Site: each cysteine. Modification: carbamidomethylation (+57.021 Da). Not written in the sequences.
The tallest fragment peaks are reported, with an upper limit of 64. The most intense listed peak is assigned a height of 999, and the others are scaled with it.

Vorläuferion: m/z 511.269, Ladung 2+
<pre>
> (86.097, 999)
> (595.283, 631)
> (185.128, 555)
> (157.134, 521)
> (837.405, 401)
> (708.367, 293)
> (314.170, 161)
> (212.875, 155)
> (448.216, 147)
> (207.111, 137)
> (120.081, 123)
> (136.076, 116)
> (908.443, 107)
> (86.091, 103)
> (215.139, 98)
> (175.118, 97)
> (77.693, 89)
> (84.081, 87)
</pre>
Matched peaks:
- y1 +R, 175.118
- y4 +GSE, 448.216
- y5 +F, 595.283
- y6 +I, 708.367
- y7 +E, 837.405
- y8 +A, 908.443
- b2 +LA, 185.128
- b3 +E, 314.170
- a2, 157.134
- Imm-L/I, 86.097
- Imm-F, 120.081
Plausible peptides:
1. LAEIFGSER [almost certain, 99%]
Elemental formula: C45H72N12O15 | Theoretical neutral mass: 1020.5240 Da | Matched intensity: 84% | Bonds covered: 6 of 8 | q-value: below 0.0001 | From protein: Ribosome-binding ATPase YchF (ychF, A0AAD3X3V4) | Observed mass: 1020.523 Da | Residues whose order the peaks leave open: G6-E8

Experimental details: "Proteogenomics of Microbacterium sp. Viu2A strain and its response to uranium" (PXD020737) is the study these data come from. organism=Microbacterium sp. Digested with trypsin. Recorded on Q Exactive HF.